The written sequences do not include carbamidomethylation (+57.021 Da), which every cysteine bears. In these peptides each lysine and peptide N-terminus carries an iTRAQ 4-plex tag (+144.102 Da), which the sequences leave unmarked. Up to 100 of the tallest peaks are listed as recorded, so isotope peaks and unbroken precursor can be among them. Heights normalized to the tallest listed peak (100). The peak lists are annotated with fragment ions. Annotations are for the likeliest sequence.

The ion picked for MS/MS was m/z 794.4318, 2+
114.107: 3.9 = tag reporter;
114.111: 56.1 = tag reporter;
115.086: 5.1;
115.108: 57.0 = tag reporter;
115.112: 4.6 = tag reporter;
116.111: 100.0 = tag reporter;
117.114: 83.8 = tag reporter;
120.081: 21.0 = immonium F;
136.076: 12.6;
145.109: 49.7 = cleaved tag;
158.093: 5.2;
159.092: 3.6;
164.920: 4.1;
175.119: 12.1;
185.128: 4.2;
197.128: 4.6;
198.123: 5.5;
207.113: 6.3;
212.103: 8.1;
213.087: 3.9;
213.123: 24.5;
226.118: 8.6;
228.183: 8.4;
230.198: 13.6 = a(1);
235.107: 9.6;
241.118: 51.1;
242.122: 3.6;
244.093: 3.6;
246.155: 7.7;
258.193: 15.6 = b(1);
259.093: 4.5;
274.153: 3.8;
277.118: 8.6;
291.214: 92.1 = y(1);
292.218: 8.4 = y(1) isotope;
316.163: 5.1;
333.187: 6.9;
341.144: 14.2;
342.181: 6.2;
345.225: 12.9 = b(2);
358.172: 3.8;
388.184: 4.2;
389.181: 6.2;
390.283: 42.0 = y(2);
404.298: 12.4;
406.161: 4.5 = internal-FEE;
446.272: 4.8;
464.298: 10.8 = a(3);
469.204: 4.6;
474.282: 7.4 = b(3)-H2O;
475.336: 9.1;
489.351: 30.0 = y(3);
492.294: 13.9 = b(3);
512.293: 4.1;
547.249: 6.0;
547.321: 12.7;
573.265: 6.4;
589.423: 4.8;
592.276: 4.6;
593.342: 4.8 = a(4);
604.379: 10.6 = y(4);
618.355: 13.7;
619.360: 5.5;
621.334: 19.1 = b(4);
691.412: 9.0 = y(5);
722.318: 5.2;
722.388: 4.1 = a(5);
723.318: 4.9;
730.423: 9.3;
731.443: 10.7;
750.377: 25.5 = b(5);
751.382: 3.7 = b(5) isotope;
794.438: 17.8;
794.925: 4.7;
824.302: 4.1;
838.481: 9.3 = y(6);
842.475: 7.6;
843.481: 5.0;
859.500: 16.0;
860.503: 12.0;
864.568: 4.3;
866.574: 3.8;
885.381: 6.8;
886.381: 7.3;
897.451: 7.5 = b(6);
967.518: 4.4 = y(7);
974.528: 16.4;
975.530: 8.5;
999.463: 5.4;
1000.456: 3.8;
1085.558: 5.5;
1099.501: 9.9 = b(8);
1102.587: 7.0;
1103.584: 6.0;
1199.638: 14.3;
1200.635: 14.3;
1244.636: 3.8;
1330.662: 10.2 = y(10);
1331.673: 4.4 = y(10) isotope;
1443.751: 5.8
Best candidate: ISFEEFSDVVK [near certain]
Modified residues: only the fixed ones; Calculated mass: 1586.8436 Da; Share of listed intensity explained: 57%; Cleavages seen: 10 of 10; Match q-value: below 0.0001; Order not fixed by the main ion series: none

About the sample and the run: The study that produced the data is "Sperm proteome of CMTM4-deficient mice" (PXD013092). Sample organism: Mus musculus. The protein sample was treated with trypsin for digestion. The measurements were made on Q Exactive.